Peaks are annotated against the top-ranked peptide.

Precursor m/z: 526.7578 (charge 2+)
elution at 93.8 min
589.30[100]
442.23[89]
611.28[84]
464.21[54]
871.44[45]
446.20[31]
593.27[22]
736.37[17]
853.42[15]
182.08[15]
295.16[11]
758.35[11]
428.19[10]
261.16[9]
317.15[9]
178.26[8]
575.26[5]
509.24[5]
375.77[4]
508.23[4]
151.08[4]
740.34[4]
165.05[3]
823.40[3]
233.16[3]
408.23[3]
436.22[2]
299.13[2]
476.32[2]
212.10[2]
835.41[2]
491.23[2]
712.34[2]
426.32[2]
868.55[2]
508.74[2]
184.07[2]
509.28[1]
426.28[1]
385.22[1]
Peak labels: y1 +Y = 182.08, y2 +L = 295.16, y3 +F = 442.23, y4 +F = 589.30, y5 +F = 736.37, y6 +S = 823.40, b4 = 317.15, b5 +F = 464.21, b6 +F = 611.28, b7 +F = 758.35, b8 +L = 871.44, b3-H2O = 212.10, b4-H2O = 299.13, b5-H2O = 446.20, b6-H2O = 593.27, b7-H2O = 740.34, b8-H2O = 853.42, a5 = 436.22, internal FL-CO = 233.16, internal FL = 261.16, internal FFL = 408.23
Putative peptide: GTASFFFLY, 99%
Chemical formula: C54H69N9O13 | Monoisotopic mass: 1051.5015 Da | Precursor error: -0.4 ppm | Backbone bonds with an ion: 6 of 8 | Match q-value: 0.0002 | Precursor neutral mass: 1051.501 Da | Order not fixed by the main ion series: G1-A3

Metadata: The sample is from Homo sapiens. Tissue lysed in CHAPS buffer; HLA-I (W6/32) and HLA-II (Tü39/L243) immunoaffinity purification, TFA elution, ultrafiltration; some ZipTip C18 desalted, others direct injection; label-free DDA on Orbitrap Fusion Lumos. Sample conditions: material: brain tumor tissue; clinical group: medulloblastoma; extract: HLA class I immunoprecipitation (W6/32). Sample preparation did not include digestion with a protease. The measurements used Orbitrap Fusion Lumos as the mass spectrometer and CID for fragmentation.